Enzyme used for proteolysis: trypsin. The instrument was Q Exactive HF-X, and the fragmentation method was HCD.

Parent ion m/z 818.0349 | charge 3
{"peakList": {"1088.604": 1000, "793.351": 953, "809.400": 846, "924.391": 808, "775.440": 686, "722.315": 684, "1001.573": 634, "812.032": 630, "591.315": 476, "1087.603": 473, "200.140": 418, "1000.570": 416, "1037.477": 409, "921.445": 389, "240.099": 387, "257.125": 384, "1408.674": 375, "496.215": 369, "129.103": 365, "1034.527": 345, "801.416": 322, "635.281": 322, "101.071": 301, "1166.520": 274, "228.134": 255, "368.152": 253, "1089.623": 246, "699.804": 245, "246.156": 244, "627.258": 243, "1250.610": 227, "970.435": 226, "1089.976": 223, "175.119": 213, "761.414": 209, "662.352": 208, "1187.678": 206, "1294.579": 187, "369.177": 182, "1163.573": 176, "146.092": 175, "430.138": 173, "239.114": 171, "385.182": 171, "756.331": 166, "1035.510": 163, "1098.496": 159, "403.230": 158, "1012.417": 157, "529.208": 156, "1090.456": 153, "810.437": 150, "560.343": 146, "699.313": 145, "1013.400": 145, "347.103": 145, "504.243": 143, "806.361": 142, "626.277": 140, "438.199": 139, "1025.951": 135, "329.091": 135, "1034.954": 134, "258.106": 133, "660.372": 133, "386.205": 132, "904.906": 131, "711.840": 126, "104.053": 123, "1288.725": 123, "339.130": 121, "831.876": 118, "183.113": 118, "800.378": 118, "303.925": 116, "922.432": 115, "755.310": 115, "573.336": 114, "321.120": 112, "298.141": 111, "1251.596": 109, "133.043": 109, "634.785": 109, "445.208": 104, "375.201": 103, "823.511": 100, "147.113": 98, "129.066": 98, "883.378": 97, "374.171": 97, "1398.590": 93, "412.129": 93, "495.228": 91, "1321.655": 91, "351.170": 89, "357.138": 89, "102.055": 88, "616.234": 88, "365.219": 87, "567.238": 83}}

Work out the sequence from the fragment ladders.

With a charge of 3+, the precursor at m/z 818.0349 amounts to 2451.083 Da as a neutral molecule.

Start at 19.018 (water plus a proton) and follow the y series from the C-terminus:
y1 175.119: +156.101 = R
y2 246.156: +71.037 = A
y3 375.201: +129.045 = E
y4 504.243: +129.042 = E
y5 635.281: +131.038 = M
y6 722.315: +87.034 = S
y7 793.351: +71.036 = A
y8 924.391: +131.040 = M
y9 1037.477: +113.086 = L/I
y10 1166.520: +129.043 = E
y11 1294.579: +128.059 = Q
From the last y ion up to MH+: 1157.51 = an unassigned stretch

Reading the b ions from the N-terminus, with a proton (1.007) as the start:
b2 257.125: +256.118 = tentatively Q + Q
b3 385.182: +128.057 = Q

Between the cleavages of b 385.182 and y 1294.579, by the precursor mass: 773.34 = an unassigned stretch

These singly charged ions give only part of the sequence: [256.118]Q[773.34]QELMASMEEAR. Mass does not tell L from I, so L stands for either.

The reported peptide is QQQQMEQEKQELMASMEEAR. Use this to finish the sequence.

Gap 256.118 -> QQ (256.117)
Gap 773.34 -> QMEQEK (773.338)
Calculated mass 2451.083 Da; observed 2451.083 Da.

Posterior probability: 0.99
Peak assignments: 101.071 (a1) | 102.055 (Imm-E) | 104.053 (Imm-M) | 175.119 (y1) | 239.114 (b2-H2O) | 240.099 (b2-NH3) | 246.156 (y2) | 257.125 (b2) | 258.106 (int EQ) | 375.201 (y3) | 385.182 (b3) | 386.205 (int QEK) | 445.208 (int ELMA) | 495.228 (b4-H2O) | 496.215 (b4-NH3) | 504.243 (y4) | 626.277 (b5-H2O) | 627.258 (b5-NH3) | 634.785 (b10-H2O++) | 635.281 (y5) | 699.313 (b11-H2O++) | 699.804 (b11-NH3++) | 711.840 (y12++) | 722.315 (y6) | 755.310 (b6-H2O) | 793.351 (y7) | 812.032 (precursor-H2O+++) | 831.876 (y14-NH3++) | 883.378 (b7-H2O) | 904.906 (y15++) | 924.391 (y8) | 970.435 (y16++) | 1012.417 (b8-H2O) | 1013.400 (b8-NH3) | 1025.951 (y17-NH3++) | 1037.477 (y9) | 1089.976 (y18-NH3++) | 1098.496 (y18++) | 1166.520 (y10) | 1294.579 (y11) | 1398.590 (b11-NH3)
Likely interfering peptide: EGC[+57.0215]TVSPETISLNVK [z=2] - 147.113 (y1) | 347.103 (b3) | 560.343 (y5) | 1000.570 (y9) | 1087.603 (y10)